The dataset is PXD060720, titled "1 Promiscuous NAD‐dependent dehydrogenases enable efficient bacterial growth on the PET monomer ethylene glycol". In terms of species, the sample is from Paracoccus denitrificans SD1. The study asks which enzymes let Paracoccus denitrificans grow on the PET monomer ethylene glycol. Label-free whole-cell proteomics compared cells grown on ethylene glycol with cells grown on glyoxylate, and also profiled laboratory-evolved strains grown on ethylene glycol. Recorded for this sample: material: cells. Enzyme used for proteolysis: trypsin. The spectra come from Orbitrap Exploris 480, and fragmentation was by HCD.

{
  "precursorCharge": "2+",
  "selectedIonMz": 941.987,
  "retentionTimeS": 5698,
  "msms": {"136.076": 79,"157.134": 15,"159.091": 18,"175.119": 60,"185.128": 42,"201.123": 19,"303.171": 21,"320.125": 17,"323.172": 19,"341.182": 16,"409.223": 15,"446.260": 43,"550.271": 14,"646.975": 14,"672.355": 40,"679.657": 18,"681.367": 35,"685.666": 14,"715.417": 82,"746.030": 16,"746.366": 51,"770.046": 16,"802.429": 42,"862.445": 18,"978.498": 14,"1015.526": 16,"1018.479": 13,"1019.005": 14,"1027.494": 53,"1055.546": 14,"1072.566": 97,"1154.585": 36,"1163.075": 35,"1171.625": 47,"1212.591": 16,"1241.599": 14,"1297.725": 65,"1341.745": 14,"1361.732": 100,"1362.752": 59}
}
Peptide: ALSSYPAFALM(ox)PNPLFK, probability 90%
Calculated mass: 1881.9699 Da
Cleavages seen: 4 of 16
Protein match: Polyhydroxyalkanoate depolymerase, intracellular (Pden_0957, A1B0M4)
Residues: 32-48
Order taken from the database: A1-L2, S3-Y5, P6-L10, P12-K17
Ion assignments: 715.417 is y6, 862.445 is y7, 1361.732 is y12, 681.367 is y12(2+), 185.128 is b2, 1297.725 is y12-CH4SO, 341.182 is b4-H2O, 157.134 is a2, 136.076 is immonium Y